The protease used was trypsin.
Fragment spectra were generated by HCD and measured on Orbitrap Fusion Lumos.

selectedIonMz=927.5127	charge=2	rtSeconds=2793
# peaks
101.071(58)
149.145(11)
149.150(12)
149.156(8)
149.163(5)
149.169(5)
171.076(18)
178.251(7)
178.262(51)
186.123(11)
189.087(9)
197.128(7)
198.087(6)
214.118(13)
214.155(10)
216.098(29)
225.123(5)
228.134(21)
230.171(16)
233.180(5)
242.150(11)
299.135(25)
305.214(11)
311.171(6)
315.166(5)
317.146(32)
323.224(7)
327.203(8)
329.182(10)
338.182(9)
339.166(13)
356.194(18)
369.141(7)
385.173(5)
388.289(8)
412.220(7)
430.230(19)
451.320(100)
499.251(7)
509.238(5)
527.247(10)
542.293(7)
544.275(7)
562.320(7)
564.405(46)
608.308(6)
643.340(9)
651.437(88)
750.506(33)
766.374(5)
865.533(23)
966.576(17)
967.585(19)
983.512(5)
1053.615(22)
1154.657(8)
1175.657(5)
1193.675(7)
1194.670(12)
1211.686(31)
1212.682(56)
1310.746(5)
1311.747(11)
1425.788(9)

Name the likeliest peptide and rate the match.
TSQLNVGTSTDVSLK(tmtpro) (prob. 0.99)

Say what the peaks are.
451.320 is y1 | 651.437 is y3 | 101.071 is immonium Q | 564.405 is y2 | 750.506 is y4 | 317.146 is b3 | 1211.686 is y9 | 216.098 is internal SQ | 299.135 is b3-H2O | 865.533 is y5 | 1053.615 is y7 | 228.134 is internal LN | 967.585 is y6+i | 430.230 is b4 | 171.076 is b2-H2O | 356.194 is internal QLN | 966.576 is y6 | 214.118 is internal NV | 1194.670 is y9-NH3 | 242.150 is internal QL | 186.123 is internal NV-CO | 305.214 is cleaved tag | 329.182 is internal SQL | 527.247 is b5-NH3 | 214.155 is internal QL-CO | 643.340 is b6 | 189.087 is b2 | 327.203 is internal LNV | 1154.657 is y8 | 1193.675 is y9-H2O | 544.275 is b5 | 412.220 is b4-H2O | 198.087 is internal SQ-H2O | 311.171 is internal SQL-H2O | 1310.746 is y10

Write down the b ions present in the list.
b2, b3, b4, b5 and b6.

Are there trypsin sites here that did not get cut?
Missed sites: 0.

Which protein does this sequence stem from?
Filamin-C (Flnc, Q8VHX6), residues 1955 to 1969.